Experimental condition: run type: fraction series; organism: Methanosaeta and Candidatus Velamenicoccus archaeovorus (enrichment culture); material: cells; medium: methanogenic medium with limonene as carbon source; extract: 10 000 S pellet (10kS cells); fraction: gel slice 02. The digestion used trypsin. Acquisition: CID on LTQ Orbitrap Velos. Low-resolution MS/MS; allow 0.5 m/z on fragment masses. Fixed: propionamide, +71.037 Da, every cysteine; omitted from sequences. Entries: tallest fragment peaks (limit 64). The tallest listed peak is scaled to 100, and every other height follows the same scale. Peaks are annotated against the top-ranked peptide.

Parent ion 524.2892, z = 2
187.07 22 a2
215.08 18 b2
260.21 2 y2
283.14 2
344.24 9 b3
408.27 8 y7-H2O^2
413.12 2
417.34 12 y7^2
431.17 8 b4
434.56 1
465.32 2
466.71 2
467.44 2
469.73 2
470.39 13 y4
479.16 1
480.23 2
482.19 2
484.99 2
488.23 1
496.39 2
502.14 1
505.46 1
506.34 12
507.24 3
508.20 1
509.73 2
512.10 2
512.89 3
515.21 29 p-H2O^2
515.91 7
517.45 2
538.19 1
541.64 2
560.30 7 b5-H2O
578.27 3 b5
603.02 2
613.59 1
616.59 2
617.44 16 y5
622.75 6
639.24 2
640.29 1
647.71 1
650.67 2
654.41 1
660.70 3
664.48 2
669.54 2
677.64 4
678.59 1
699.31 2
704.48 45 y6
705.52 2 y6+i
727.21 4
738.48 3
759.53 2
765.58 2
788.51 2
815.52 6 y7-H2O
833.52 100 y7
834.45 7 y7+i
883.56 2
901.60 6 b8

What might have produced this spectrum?
DVESFPILK (99%)

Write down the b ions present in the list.
b2, b3, b4, b5 and b8.